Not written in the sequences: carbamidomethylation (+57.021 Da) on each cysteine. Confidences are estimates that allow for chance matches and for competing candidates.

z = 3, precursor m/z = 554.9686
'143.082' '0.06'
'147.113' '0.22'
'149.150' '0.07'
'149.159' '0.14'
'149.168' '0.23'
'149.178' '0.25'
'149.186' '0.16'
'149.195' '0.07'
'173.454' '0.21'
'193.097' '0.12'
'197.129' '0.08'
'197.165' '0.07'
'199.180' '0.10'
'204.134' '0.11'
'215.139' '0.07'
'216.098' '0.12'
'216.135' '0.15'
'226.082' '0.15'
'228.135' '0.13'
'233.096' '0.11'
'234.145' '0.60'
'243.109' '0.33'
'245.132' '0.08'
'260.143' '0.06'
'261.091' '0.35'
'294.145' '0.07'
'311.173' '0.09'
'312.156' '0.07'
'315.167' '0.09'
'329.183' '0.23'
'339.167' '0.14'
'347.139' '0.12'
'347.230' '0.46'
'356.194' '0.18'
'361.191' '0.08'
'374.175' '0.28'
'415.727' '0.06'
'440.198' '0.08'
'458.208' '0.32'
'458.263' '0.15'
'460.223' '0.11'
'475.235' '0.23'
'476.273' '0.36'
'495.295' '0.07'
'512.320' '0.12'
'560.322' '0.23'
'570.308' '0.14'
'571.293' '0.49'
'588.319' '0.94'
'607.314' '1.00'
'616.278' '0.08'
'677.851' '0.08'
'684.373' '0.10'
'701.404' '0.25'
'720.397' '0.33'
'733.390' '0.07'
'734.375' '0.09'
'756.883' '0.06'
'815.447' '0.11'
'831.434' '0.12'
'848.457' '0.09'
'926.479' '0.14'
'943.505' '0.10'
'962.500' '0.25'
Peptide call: KMTNLINQIMELSK
Confidence: 99%
Other contenders: none
Chemical formula: C71H127N19O22S2; Calculated mass: 1661.8844 Da; Precursor mass error: -0.3 ppm; Intensity explained: 76%; Protein match: histidine kinase (HMPREF0397_0230, D5RAJ5); Neutral mass: 1661.884 Da; Order not fixed by the main ion series: K1-M2
Explained peaks: 147.11 [y1], 234.15 [y2], 347.23 [y3], 476.27 [y4], 607.31 [y5], 720.40 [y6], 848.46 [y7], 962.50 [y8], 260.14 [b2], 361.19 [b3], 475.24 [b4], 588.32 [b5], 701.40 [b6], 815.45 [b7], 943.51 [b8], 216.14 [y2-H2O], 458.26 [y4-H2O], 831.43 [y7-NH3], 415.73 [y7-H2O^2+], 458.21 [b4-NH3], 570.31 [b5-H2O], 571.29 [b5-NH3], 684.37 [b6-NH3], 926.48 [b8-NH3], 560.32 [a5], 216.10 [TN internal], 228.14 [NL internal], 233.10 [MT internal], 243.11 [NQ internal], 245.13 [IM internal], 261.09 [ME internal], 311.17 [TNL-H2O internal], 329.18 [TNL internal], 347.14 [MTN internal], 356.19 [INQ internal], 374.18 [IME internal], 460.22 [MTNL internal]

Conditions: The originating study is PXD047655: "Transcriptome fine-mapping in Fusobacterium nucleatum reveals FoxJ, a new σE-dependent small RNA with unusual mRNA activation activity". The biological material was derived from Fusobacterium nucleatum subsp. nucleatum ATCC 23726. Protease: trypsin. Instrument used: Orbitrap Fusion. Fragmentation used: HCD.